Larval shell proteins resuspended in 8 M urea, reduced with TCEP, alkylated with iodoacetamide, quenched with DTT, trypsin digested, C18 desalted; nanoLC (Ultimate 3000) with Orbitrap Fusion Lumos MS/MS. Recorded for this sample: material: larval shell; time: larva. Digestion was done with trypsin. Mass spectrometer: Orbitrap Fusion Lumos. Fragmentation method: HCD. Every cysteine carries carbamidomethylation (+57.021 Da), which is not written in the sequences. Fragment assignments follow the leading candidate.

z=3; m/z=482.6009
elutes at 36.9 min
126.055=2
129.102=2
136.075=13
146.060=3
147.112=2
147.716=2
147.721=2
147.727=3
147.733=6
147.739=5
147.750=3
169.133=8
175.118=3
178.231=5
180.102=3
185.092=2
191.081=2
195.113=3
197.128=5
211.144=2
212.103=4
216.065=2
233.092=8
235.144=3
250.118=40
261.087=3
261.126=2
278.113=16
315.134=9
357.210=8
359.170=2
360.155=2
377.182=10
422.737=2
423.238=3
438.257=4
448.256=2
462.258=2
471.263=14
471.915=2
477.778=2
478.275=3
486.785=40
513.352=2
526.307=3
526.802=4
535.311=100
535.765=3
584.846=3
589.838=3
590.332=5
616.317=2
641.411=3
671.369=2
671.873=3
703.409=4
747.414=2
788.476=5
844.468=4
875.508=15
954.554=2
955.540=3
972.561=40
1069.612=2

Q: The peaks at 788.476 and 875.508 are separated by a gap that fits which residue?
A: That is a gap of 87.032, so it matches serine (S) (residue mass 87.032).

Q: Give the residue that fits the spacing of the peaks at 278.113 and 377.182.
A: The gap equals 99.069 and corresponds to valine (V), which has a residue mass of 99.068.

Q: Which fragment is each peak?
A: [(535.311, "y9 2+"), (250.118, "a2"), (486.785, "y8 2+"), (972.561, "y8"), (278.113, "b2"), (875.508, "y7"), (136.075, "Y immonium"), (377.182, "b3"), (169.133, "int. VP-CO"), (357.210, "y9 3+"), (788.476, "y6"), (197.128, "int. VP"), (526.802, "y9-NH3 2+"), (438.257, "y7 2+"), (261.087, "b2-NH3"), (195.113, "int. PP"), (641.411, "y5"), (526.307, "y9-H2O 2+"), (478.275, "y8-NH3 2+"), (955.540, "y8-NH3"), (584.846, "y10 2+"), (147.112, "y1"), (185.092, "int. PS"), (1069.612, "y9"), (360.155, "b3-NH3"), (616.317, "int. PSFQR"), (359.170, "b3-H2O"), (477.778, "y8-H2O 2+"), (129.102, "y1-H2O"), (954.554, "y8-H2O"), (513.352, "y4"), (211.144, "int. PL")]

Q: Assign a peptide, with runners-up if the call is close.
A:
* NYVPPSFQRPLK (confidence 0.99)